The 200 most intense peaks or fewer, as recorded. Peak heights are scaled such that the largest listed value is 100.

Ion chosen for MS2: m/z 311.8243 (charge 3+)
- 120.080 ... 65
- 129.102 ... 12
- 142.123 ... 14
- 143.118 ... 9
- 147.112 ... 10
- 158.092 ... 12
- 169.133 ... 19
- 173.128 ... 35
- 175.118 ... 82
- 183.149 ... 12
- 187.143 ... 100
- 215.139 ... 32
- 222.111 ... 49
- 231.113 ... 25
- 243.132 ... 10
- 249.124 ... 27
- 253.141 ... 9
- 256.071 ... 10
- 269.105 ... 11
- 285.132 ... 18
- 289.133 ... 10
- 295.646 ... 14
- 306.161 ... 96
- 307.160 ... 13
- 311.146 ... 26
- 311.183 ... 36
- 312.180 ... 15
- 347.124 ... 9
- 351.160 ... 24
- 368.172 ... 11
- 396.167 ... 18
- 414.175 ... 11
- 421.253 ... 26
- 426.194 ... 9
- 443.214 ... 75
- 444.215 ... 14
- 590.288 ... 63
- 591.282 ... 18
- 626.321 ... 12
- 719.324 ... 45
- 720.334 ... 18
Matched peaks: [(120.080, "imm F"), (158.092, "y1-NH3"), (175.118, "y1"), (187.143, "a2"), (215.139, "b2"), (222.111, "y3++"), (243.132, "internal-IE"), (269.105, "internal-HM"), (285.132, "internal-FH"), (289.133, "y2-NH3"), (295.646, "y4++"), (306.161, "y2"), (351.160, "y5-H2O++"), (396.167, "internal-EFH-H2O"), (414.175, "internal-EFH"), (426.194, "y3-NH3"), (443.214, "y3"), (444.215, "y3 isotope"), (590.288, "y4"), (719.324, "y5"), (720.334, "y5 isotope")]
Sequences that fit:
1) TIEFHMR	high
Mods: none; Calculated mass: 932.4538 Da; Cleavages seen: 5 of 6; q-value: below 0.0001; Observed mass: 932.451 Da; Order taken from the database: T1-I2

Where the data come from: This sample is of Rattus norvegicus origin. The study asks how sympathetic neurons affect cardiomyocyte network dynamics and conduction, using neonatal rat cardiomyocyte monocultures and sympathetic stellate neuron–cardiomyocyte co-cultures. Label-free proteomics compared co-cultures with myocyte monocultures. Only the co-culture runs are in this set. The proteins had been digested by trypsin. Data were collected on Q Exactive.